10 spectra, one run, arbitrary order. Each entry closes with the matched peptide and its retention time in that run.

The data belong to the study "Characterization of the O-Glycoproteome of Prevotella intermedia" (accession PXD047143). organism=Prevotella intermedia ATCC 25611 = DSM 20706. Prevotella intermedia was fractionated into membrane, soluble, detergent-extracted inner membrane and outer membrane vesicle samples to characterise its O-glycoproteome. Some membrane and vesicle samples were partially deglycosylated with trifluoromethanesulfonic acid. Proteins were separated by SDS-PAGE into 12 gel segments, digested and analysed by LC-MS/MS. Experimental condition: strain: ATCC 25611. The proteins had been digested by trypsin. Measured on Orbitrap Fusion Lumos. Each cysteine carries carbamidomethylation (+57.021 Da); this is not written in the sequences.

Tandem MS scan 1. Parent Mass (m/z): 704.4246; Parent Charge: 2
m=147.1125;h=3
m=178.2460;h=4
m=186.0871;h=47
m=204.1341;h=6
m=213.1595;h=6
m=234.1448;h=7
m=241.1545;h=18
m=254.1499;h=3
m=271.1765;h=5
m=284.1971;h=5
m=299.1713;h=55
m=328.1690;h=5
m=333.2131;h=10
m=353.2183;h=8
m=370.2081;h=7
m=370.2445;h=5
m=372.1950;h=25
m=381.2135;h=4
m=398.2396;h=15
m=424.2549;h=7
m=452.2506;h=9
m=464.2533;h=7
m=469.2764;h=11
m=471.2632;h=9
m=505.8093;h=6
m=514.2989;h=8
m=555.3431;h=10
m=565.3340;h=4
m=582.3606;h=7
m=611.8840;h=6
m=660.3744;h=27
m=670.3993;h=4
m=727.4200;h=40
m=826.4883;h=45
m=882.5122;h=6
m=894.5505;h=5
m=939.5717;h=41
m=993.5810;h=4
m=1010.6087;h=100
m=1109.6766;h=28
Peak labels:
147.1125: y1
204.1341: y2
514.2989: y5
670.3993: y6
727.4200: y7
826.4883: y8
939.5717: y9
1010.6087: y10
505.8093: y10²⁺
1109.6766: y11
555.3431: y11²⁺
611.8840: y12²⁺
186.0871: b2
299.1713: b3
398.2396: b4
469.2764: b5
582.3606: b6
894.5505: b9
993.5810: y10-NH3
381.2135: b4-NH3
452.2506: b5-NH3
565.3340: b6-NH3
271.1765: a3
370.2445: a4
213.1595: internal LV
284.1971: internal LVA
Peptide call: ANLVAIVGRPNVGK
Chance of being right: 99%
tR = 33.2 min

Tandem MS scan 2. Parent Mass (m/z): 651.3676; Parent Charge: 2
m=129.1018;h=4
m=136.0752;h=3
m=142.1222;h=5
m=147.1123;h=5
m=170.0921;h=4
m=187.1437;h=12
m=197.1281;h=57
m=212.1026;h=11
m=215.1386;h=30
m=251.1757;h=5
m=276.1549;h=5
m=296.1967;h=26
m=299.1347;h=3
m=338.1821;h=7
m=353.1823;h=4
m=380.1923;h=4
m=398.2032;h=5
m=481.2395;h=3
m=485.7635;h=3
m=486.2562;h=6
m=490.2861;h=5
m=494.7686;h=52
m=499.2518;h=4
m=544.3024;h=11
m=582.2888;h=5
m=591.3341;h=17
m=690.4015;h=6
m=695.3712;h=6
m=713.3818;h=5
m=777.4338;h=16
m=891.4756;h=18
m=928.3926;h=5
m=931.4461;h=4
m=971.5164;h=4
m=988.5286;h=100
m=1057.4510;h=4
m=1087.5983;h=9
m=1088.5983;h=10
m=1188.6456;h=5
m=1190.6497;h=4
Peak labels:
147.1123: y1
276.1549: y2
490.2861: y4
591.3341: y5
690.4015: y6
777.4338: y7
891.4756: y8
988.5286: y9
494.7686: y9²⁺
1087.5983: y10
544.3024: y10²⁺
1188.6456: y11
215.1386: b2
129.1018: y1-H2O
485.7635: y9-H2O²⁺
486.2562: y9-NH3²⁺
197.1281: b2-H2O
296.1967: b3-H2O
187.1437: a2
212.1026: internal PN
299.1347: internal PNS
398.2032: internal VPNS
499.2518: internal PNSVT
1088.5983: y10 M+1
Peptide call: ITVPNSVTTIEK
Chance of being right: 99%
tR = 35.8 min

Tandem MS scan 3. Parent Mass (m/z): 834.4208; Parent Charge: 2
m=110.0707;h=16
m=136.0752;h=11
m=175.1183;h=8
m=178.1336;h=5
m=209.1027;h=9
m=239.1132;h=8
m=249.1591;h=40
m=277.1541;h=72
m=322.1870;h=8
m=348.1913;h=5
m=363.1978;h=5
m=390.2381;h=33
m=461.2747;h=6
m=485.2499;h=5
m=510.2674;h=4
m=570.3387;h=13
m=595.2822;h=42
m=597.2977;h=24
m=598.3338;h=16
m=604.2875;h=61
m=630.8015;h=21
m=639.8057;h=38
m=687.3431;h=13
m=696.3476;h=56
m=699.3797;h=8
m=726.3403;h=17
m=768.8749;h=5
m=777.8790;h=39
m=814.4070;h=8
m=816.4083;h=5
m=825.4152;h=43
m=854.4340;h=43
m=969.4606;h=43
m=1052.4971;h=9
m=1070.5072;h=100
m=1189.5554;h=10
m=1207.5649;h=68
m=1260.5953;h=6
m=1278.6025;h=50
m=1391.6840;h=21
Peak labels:
175.1183: y1
363.1978: y3
510.2674: y4
597.2977: y5
726.3403: y6
854.4340: y7
969.4606: y8
1070.5072: y9
1207.5649: y10
604.2875: y10²⁺
1278.6025: y11
639.8057: y11²⁺
1391.6840: y12
696.3476: y12²⁺
777.8790: y13²⁺
277.1541: b2
390.2381: b3
461.2747: b4
598.3338: b5
699.3797: b6
814.4070: b7
1052.4971: y9-H2O
1189.5554: y10-H2O
595.2822: y10-H2O²⁺
1260.5953: y11-H2O
630.8015: y11-H2O²⁺
687.3431: y12-H2O²⁺
768.8749: y13-H2O²⁺
249.1591: a2
570.3387: a5
825.4152: prec-H2O²⁺
209.1027: internal AH
239.1132: internal HT
322.1870: internal LAH
348.1913: internal YLA
485.2499: internal YLAH
110.0707: Imm-H
136.0752: Imm-Y
Peptide call: IYLAHTDKESFTSR
Chance of being right: 99%
tR = 26.3 min

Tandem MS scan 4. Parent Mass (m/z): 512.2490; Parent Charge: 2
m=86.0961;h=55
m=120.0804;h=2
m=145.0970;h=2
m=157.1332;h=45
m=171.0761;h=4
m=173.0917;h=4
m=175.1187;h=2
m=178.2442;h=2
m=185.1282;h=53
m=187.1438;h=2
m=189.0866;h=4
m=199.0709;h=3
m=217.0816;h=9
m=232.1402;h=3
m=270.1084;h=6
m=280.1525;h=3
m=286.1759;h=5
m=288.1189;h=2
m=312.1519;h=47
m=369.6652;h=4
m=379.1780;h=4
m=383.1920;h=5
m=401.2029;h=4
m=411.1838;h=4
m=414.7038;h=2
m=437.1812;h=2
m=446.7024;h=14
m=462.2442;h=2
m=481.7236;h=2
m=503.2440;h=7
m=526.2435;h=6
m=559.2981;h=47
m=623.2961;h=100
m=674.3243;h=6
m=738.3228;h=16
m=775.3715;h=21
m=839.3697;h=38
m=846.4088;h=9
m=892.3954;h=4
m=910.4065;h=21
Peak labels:
175.1187: y1
232.1402: y2
379.1780: y3
526.2435: y4
623.2961: y5
312.1519: y5²⁺
738.3228: y6
369.6652: y6²⁺
839.3697: y7
910.4065: y8
185.1282: b2
286.1759: b3
401.2029: b4
462.2442: y4-CH4SO
559.2981: y5-CH4SO
280.1525: y5-CH4SO²⁺
674.3243: y6-CH4SO
775.3715: y7-CH4SO
411.1838: y7-H2O²⁺
846.4088: y8-CH4SO
892.3954: y8-H2O
446.7024: y8-H2O²⁺
383.1920: b4-H2O
157.1332: a2
503.2440: prec-H2O²⁺
145.0970: internal AT-CO
173.0917: internal AT
189.0866: internal TD-CO
199.0709: internal TD-H2O
217.0816: internal TD
270.1084: internal ATD-H2O
288.1189: internal ATD
86.0961: Imm-L/I
120.0804: Imm-F
Peptide call: IATDPFM[Oxidation]GR
Chance of being right: 99%
tR = 35.3 min

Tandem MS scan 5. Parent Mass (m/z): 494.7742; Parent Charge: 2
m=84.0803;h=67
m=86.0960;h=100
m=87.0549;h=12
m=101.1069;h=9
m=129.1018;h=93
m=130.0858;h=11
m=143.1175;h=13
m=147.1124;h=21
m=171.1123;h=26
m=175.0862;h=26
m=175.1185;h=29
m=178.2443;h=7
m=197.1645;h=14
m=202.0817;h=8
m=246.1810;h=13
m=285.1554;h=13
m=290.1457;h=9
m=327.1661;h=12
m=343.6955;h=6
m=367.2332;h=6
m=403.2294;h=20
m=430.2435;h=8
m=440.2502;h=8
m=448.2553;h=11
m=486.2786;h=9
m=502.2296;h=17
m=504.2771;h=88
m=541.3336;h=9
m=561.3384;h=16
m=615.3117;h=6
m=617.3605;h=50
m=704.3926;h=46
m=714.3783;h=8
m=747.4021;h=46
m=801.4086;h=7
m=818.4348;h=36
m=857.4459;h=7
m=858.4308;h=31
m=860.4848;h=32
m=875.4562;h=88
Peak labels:
175.1185: y1
290.1457: y2
403.2294: y3
504.2771: y4
617.3605: y5
704.3926: y6
818.4348: y7
875.4562: y8
171.1123: b2
285.1554: b3
343.6955: y6-H2O²⁺
801.4086: y7-NH3
857.4459: y8-H2O
858.4308: y8-NH3
143.1175: a2
202.0817: internal NS
86.0960: Imm-L/I
87.0549: Imm-N
Peptide call: LGNSLTLDR
Chance of being right: 99%
tR = 30.5 min

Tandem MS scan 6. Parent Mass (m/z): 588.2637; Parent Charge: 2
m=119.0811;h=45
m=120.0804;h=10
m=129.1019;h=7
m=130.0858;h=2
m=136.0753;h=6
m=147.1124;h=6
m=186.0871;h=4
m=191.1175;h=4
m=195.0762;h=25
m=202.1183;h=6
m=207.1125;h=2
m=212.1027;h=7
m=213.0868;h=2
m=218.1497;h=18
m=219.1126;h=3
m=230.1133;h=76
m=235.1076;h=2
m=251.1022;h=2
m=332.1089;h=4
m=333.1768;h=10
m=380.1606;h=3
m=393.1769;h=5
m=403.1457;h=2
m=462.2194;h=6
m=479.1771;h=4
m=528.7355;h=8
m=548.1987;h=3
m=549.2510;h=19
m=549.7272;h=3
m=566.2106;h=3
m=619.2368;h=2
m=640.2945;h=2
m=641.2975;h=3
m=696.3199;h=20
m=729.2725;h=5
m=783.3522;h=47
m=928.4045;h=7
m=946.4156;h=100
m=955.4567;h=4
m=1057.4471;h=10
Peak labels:
147.1124: y1
218.1497: y2
333.1768: y3
462.2194: y4
549.2510: y5
696.3199: y6
783.3522: y7
946.4156: y8
230.1133: b2
393.1769: b3
129.1019: y1-H2O
130.0858: y1-NH3
928.4045: y8-H2O
1057.4471: y9-NH3
528.7355: y9-H2O²⁺
212.1027: b2-H2O
213.0868: b2-NH3
202.1183: a2
207.1125: internal SF-CO
235.1076: internal SF
251.1022: internal YS
332.1089: internal SED
403.1457: internal SEDA
479.1771: internal FSED
120.0804: Imm-F
136.0753: Imm-Y
Peptide call: TQYSFSEDAK
Chance of being right: 99%
tR = 27.0 min

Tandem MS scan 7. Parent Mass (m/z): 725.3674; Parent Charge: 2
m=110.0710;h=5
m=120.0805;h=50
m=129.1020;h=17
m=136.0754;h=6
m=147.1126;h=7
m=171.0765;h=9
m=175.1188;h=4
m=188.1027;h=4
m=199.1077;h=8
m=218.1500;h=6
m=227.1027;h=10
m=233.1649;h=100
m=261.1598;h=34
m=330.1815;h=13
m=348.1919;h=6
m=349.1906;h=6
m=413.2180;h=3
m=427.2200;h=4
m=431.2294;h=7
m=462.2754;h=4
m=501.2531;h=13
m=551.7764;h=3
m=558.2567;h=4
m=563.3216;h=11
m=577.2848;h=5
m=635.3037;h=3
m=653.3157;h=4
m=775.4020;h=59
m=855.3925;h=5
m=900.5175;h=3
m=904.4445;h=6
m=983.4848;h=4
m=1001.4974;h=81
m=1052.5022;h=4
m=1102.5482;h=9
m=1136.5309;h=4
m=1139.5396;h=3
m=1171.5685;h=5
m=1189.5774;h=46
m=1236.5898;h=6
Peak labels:
147.1126: y1
218.1500: y2
349.1906: y3
462.2754: y4
563.3216: y5
775.4020: y7
904.4445: y8
1001.4974: y9
501.2531: y9²⁺
1102.5482: y10
551.7764: y10²⁺
1189.5774: y11
261.1598: b2
348.1919: b3
129.1020: y1-H2O
983.4848: y9-H2O
1171.5685: y11-H2O
330.1815: b3-H2O
431.2294: b4-H2O
233.1649: a2
199.1077: internal TP
227.1027: internal PE
427.2200: internal PDTL
558.2567: internal PDTLM
653.3157: internal PEPDTL
120.0805: Imm-F
Peptide call: FISTPEPDTLMAK
Chance of being right: 99%
tR = 40.7 min

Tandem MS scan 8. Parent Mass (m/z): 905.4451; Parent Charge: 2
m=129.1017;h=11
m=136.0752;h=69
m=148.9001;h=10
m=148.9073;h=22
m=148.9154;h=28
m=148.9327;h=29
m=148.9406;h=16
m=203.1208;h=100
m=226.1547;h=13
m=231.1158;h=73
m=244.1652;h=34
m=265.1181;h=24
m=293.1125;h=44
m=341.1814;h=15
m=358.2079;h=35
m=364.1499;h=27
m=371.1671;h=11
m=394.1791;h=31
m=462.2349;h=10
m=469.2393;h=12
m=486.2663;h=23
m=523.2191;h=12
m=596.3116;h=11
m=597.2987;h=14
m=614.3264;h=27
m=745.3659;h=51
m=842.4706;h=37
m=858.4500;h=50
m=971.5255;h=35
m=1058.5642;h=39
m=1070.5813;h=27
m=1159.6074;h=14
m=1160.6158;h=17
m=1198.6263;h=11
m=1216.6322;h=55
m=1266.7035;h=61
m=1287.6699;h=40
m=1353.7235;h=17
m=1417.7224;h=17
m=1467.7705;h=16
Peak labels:
244.1652: y2
358.2079: y3
486.2663: y4
614.3264: y5
745.3659: y6
858.4500: y7
971.5255: y8
1058.5642: y9
1159.6074: y10
1216.6322: y11
1287.6699: y12
231.1158: b2
394.1791: b3
523.2191: b4
129.1017: y1-H2O
226.1547: y2-H2O
341.1814: y3-NH3
469.2393: y4-NH3
597.2987: y5-NH3
1198.6263: y11-H2O
203.1208: a2
265.1181: internal YE-CO
293.1125: internal YE
364.1499: internal YEA
371.1671: internal QQN
136.0752: Imm-Y
1160.6158: y10 M+1
Peptide call: MVYEAGTSLLMQQNPK
Chance of being right: 99%
tR = 41.2 min

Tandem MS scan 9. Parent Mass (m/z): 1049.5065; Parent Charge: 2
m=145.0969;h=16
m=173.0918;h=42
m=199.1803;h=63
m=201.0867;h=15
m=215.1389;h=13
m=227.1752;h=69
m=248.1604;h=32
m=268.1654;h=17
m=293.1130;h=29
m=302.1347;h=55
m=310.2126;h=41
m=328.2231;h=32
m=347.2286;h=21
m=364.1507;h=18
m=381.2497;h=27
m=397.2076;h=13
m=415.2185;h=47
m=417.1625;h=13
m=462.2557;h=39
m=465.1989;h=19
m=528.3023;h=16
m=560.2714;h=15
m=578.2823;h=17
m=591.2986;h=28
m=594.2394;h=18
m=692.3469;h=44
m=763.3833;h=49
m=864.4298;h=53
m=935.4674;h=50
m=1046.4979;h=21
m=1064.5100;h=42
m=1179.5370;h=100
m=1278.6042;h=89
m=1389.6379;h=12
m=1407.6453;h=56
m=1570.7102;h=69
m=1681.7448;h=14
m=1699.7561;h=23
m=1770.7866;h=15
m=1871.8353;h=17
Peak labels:
248.1604: y2
347.2286: y3
462.2557: y4
591.2986: y5
692.3469: y6
763.3833: y7
864.4298: y8
935.4674: y9
1064.5100: y10
1179.5370: y11
1278.6042: y12
1407.6453: y13
1570.7102: y14
1699.7561: y15
1770.7866: y16
1871.8353: y17
227.1752: b2
328.2231: b3
528.3023: b5
1046.4979: y10-H2O
1389.6379: y13-H2O
1681.7448: y15-H2O
310.2126: b3-H2O
381.2497: b4-H2O
199.1803: a2
145.0969: internal TA-CO
173.0918: internal TA
201.0867: internal AE
215.1389: internal LT
293.1130: internal EY
302.1347: internal TAE
364.1507: internal AEY
415.2185: internal LTAE
417.1625: internal DEAT
465.1989: internal TAEY
Peptide call: ILTAEYEVDEATATEDVTK
Chance of being right: 99%
tR = 41.9 min

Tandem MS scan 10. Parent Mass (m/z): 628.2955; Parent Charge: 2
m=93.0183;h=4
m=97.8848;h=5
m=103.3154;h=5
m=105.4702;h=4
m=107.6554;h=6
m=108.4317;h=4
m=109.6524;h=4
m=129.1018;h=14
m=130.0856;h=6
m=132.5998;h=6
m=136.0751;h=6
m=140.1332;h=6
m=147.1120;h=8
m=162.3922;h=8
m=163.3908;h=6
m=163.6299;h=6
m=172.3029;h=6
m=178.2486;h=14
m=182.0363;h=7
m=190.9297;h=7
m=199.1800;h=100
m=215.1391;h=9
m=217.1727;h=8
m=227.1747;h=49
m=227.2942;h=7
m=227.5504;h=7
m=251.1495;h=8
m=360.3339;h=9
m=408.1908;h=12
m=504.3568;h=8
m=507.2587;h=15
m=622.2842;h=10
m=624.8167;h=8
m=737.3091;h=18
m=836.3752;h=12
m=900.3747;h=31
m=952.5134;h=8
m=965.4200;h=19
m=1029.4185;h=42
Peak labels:
147.1120: y1
408.1908: y3
507.2587: y4
622.2842: y5
737.3091: y6
900.3747: y7
1029.4185: y8
227.1747: b2
129.1018: y1-H2O
130.0856: y1-NH3
836.3752: y7-CH4SO
965.4200: y8-CH4SO
199.1800: a2
136.0751: Imm-Y
Peptide call: LLEYDDVM[Oxidation]NK
Chance of being right: 99%
tR = 31.6 min